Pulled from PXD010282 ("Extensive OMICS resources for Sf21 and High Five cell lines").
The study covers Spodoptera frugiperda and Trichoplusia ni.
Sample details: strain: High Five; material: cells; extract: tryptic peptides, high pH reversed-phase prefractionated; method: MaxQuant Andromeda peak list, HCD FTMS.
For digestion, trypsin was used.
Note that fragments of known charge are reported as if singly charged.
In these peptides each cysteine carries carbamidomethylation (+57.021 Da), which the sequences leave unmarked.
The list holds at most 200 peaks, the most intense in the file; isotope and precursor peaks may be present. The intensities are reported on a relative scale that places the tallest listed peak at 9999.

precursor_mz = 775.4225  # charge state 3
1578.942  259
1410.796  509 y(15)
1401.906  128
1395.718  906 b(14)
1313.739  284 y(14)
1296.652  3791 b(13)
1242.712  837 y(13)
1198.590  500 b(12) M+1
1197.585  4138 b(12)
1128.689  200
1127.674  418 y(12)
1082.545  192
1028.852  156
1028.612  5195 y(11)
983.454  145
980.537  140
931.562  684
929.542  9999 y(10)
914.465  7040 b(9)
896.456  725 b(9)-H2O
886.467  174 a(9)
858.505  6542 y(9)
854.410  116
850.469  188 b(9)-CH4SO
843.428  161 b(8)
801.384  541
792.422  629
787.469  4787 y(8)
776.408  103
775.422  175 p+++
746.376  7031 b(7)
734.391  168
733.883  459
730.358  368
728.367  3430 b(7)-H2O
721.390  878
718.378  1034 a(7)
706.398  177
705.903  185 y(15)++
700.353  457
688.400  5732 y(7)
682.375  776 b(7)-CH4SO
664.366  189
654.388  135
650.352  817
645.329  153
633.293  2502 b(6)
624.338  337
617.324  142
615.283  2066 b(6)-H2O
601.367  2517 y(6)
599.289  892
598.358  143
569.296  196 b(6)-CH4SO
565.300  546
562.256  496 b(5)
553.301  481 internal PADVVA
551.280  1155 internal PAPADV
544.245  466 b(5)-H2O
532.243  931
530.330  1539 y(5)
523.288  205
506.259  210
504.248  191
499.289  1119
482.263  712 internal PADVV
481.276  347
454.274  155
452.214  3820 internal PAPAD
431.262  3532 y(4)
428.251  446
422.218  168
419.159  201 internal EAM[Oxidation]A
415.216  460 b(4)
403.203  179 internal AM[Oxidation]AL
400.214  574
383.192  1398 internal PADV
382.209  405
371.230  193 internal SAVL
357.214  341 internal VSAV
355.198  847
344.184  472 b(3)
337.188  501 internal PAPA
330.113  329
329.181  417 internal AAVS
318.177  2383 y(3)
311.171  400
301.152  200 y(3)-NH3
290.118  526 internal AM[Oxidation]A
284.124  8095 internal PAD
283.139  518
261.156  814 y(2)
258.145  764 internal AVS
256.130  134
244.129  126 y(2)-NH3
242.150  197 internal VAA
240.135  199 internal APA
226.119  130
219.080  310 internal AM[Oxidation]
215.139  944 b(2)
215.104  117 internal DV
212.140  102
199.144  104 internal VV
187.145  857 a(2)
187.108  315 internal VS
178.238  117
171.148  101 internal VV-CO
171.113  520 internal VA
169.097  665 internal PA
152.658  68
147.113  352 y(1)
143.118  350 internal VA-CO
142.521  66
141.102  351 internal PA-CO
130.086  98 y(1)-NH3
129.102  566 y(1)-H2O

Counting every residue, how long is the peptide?
Number of residues: 24.

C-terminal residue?
The residue is lysine (K).

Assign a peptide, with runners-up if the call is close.
1. TLEAM[Oxidation]ALPAPADVVAAVSAVLGNK (0.99)

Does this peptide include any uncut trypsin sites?
No.

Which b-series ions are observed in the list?
b2, b3, b4, b5, b6, b7, b8, b9, b12, b13 and b14.